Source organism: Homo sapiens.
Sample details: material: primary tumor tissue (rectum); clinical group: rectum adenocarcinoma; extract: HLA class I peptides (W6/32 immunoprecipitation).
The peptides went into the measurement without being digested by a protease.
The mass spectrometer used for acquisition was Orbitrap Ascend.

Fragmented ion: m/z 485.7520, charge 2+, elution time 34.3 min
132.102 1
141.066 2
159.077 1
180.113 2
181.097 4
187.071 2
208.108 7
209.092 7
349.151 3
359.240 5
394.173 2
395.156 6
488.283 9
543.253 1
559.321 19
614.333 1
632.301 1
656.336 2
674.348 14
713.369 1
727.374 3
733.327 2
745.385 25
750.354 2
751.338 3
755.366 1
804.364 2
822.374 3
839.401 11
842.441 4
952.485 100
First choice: QPADAERAL
Confidence in the match: 0.99
PTMs: none
Formula: C40H67N13O15
Calculated monoisotopic mass: 969.4880 Da
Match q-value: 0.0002
Order taken from the database: R7-A8
Annotated peaks:
y1 132.102
y3 359.240
y4 488.283
y5 559.321
y6 674.348
y7 745.385
y8 842.441
b8 839.401
y6-H2O 656.336
y7-H2O 727.374
b2-H2O 208.108
b2-NH3 209.092
b4-H2O 394.173
b4-NH3 395.156
b7-H2O 750.354
b7-NH3 751.338
b8-NH3 822.374
AD-CO internal 159.077
AD internal 187.071